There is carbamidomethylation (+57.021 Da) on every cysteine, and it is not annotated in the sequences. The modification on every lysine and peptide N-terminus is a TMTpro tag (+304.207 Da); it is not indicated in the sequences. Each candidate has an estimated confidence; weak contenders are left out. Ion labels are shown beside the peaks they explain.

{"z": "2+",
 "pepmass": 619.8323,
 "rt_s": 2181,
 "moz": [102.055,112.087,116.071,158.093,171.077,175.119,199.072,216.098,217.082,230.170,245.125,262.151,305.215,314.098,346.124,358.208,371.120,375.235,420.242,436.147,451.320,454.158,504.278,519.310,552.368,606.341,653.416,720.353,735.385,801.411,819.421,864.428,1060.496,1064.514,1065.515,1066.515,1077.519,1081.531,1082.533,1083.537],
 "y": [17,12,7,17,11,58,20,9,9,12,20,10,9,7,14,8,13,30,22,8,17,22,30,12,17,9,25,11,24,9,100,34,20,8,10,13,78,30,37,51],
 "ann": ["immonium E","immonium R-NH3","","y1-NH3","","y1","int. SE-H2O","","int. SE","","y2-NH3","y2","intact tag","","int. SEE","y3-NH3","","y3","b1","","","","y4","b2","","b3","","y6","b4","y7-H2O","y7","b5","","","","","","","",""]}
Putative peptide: DVSEELSR
Conf.: 0.99
Modified residues: only the fixed ones
Chemical formula: C45[13C]7H88N12[15N]2O20
Calculated monoisotopic mass: 1237.6475 Da
Precursor error: +2.1 ppm
Intensity explained: 55%
Bond coverage: 7 of 7
Taxon: Homo sapiens
Observed mass: 1237.650 Da

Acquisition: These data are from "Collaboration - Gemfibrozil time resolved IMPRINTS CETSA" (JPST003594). Taxon: Homo sapiens. The sample: strain: PC3; fraction: 18. Peptides were produced with trypsin as the protease. Data were collected with HCD fragmentation on Q Exactive.